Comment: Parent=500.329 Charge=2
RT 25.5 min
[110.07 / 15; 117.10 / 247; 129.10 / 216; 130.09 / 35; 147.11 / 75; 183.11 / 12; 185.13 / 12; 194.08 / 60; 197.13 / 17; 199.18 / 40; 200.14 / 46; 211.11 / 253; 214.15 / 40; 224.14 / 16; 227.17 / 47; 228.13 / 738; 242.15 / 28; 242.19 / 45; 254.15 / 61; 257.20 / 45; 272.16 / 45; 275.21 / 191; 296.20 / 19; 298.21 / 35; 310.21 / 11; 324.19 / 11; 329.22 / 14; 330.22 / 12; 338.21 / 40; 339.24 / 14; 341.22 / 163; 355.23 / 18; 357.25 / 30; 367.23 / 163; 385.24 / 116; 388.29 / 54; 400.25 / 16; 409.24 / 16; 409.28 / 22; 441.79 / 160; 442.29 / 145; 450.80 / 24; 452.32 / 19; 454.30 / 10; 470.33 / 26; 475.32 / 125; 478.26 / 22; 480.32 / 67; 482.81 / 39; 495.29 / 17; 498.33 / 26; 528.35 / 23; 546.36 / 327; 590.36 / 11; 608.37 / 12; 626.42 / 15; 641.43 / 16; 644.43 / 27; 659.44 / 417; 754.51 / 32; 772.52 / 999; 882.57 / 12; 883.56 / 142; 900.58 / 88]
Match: VQLIASIKK
ID confidence: firm
Elemental formula: C46H86N12O12
Share of listed intensity explained: 84%
Source protein: N-acetylmuramoyl-L-alanine amidase (Fjoh_4585, A5FB32)
Residues: 296-304
Organism: Flavobacterium johnsoniae
Order not shown by the fragments: none
Fragment matches:
129.10 y1-H2O
130.09 y1-NH3
147.11 y1
185.13 internal IA
199.18 internal LI-CO
200.14 a2
211.11 b2-NH3
214.15 internal QL-CO
227.17 internal LI
228.13 b2
242.15 internal QL
242.19 internal IK
254.15 internal IAS-H2O
257.20 y2-H2O
272.16 internal IAS
275.21 y2
298.21 internal LIA
324.19 b3-NH3
329.22 internal SIK
330.22 y6++
341.22 b3
355.23 internal QLI
385.24 internal LIAS
388.29 y3
400.25 internal ASIK
441.79 y8-H2O++
442.29 y8-NH3++
450.80 y8++
454.30 b4
475.32 y4
528.35 y5-H2O
546.36 y5
641.43 y6-H2O
659.44 y6
754.51 y7-H2O
772.52 y7
882.57 y8-H2O
883.56 y8-NH3
900.58 y8

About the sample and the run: Source organism: Flavobacterium johnsoniae UW101. Recorded for this sample: strain: UW101; material: soluble fraction; extract: SDS-PAGE gel bands, trypsin digest. The digestion used trypsin. The spectra were recorded on Orbitrap Fusion Lumos.